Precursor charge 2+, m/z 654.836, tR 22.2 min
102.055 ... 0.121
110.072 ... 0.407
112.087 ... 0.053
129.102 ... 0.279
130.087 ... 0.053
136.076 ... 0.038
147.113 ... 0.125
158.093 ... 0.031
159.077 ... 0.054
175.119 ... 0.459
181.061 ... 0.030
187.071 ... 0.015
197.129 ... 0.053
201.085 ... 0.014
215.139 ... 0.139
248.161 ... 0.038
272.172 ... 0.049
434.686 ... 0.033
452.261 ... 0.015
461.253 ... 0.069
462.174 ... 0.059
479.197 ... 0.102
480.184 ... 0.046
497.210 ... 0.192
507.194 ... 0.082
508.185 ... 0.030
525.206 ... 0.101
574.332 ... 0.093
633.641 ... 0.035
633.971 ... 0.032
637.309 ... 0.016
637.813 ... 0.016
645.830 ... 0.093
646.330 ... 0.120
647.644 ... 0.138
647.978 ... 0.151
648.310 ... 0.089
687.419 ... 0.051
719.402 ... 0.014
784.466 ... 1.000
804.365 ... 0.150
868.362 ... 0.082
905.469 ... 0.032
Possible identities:
1. ESGNHPLLTGQR (strong)
Mods: none
Elemental formula: C54H89N19O19
Theoretical neutral mass: 1307.6582 Da
Cleavages seen: 5 of 11
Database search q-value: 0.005
Source protein: H(+)-transporting two-sector ATPase (LMXM_33_3670, E9B5F8)
Observed mass: 1307.657 Da
Order not fixed by the main ion series: E1-H5, T9-Q11
Interpreted peaks: 175.119 y1+, 461.253 y4+, 574.332 y5+, 687.419 y6+, 784.466 y7+, 525.206 b5+, 158.093 y1-NH3+, 452.261 y8-H2O++, 507.194 b5-H2O+, 508.185 b5-NH3+, 102.055 a1+, 497.210 a5+, 645.830 p-H2O++, 646.330 p-NH3++, 159.077 int TG, 197.129 int LT-H2O, 215.139 int LT, 110.072 imm(H), 112.087 imm(R-NH3)

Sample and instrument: The sample derives from Leishmania mexicana MHOM/GT/2001/U1103. Conditions of this sample: run type: fraction series; time: promastigote stage; material: deflagellated cell bodies; extract: detergent-soluble (1% octylglucoside supernatant); fraction: gel slice 3. The protease here was trypsin. Instrument: Q Exactive.